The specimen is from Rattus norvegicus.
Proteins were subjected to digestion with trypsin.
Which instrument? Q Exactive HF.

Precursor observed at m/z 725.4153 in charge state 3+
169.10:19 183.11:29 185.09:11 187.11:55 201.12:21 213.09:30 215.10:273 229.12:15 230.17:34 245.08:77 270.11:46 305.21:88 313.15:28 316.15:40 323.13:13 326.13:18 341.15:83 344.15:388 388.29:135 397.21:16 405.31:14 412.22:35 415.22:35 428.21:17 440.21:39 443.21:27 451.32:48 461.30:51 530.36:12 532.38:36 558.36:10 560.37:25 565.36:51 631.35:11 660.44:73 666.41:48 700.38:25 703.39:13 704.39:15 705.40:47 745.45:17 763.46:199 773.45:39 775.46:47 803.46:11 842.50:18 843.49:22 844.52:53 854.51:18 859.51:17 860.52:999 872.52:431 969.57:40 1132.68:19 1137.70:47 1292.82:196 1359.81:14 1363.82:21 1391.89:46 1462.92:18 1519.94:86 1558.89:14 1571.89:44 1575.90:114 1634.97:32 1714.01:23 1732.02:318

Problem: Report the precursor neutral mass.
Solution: The expression (m/z − 1.00728) × 3 evaluates to 2173.224 Da.

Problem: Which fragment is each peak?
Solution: 185.09 (internal PD-CO) | 187.11 (a2) | 201.12 (internal EV-CO) | 213.09 (internal PD) | 215.10 (b2) | 229.12 (internal EV) | 245.08 (internal DE) | 270.11 (internal PDG) | 305.21 (intact tag) | 313.15 (internal PTN) | 316.15 (a3) | 326.13 (b3-H2O) | 341.15 (internal PDGA) | 344.15 (b3) | 415.22 (a4) | 440.21 (internal PDGAV) | 443.21 (b4) | 451.32 (y1) | 530.36 (internal K[+304.2071]P) | 532.38 (internal VK[+304.2071]) | 565.36 (y2) | 660.44 (internal GAVK[+304.2071]) | 666.41 (y3) | 745.45 (y4-H2O) | 763.46 (y4) | 842.50 (y5-H2O) | 843.49 (y5-NH3) | 860.52 (y5) | 872.52 (internal PDGAVK[+304.2071]) | 1292.82 (y6) | 1391.89 (y7) | 1462.92 (y8) | 1519.94 (y9) | 1634.97 (y10) | 1714.01 (y11-H2O) | 1732.02 (y11)

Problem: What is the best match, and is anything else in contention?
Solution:
  VDEVPDGAVK[+304.2071]PPTNK[+304.2071] | high, 99%

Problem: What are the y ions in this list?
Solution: y1, y2, y3, y4, y5, y6, y7, y8, y9, y10 and y11.

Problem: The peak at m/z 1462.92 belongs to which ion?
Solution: The annotation at m/z 1462.92 is y8, which stands for the last 8 residues (AVKPPTNK), charge 1+.

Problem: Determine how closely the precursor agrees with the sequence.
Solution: Since the calculated m/z is 725.4153, the error works out to 0.0 ppm.

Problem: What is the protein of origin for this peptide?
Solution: PC4 and SFRS1-interacting protein (Psip1, Q812D1), residues 25 to 39.